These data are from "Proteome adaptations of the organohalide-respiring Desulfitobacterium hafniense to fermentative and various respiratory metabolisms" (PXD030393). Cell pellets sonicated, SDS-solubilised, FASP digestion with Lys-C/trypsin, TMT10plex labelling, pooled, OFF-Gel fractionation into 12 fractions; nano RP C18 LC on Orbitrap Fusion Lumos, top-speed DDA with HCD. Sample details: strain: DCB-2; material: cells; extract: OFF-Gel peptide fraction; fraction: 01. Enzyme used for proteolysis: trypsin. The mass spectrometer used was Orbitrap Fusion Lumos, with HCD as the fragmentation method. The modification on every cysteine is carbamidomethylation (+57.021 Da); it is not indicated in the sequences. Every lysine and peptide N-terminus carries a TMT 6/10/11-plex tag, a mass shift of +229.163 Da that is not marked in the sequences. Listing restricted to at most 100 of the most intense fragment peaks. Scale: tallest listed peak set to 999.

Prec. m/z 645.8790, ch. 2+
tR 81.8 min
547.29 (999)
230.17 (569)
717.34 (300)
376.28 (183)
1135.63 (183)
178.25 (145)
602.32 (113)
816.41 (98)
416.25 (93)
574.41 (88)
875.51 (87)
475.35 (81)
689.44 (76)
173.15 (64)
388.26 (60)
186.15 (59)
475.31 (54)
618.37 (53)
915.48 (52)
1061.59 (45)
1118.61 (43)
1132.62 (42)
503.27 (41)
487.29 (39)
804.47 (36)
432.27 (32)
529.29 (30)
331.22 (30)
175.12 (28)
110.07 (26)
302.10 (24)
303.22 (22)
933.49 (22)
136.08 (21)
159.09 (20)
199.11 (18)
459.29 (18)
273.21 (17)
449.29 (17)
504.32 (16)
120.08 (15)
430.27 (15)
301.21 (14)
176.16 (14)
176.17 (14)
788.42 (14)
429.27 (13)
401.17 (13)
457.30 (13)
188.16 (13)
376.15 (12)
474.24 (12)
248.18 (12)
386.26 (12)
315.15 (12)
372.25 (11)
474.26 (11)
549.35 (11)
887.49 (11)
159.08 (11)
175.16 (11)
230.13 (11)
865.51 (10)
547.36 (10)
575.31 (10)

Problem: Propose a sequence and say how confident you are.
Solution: WAN[Deamidated]DVVK
Assignment confidence: confident

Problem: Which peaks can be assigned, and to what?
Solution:
- imm W, 159.09
- tag ion, 230.17
- AN[Deamidated]D internal, 302.10
- y1, 376.28
- a1, 388.26
- AN[Deamidated]DV internal, 401.17
- b1, 416.25
- a2, 459.29
- y2, 475.35
- b2, 487.29
- y3, 574.41
- b3, 602.32
- y4, 689.44
- b4, 717.34
- a5, 788.42
- y5, 804.47
- b5, 816.41
- y6, 875.51
- a6, 887.49
- b6, 915.48

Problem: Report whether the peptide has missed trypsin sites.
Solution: Zero missed sites.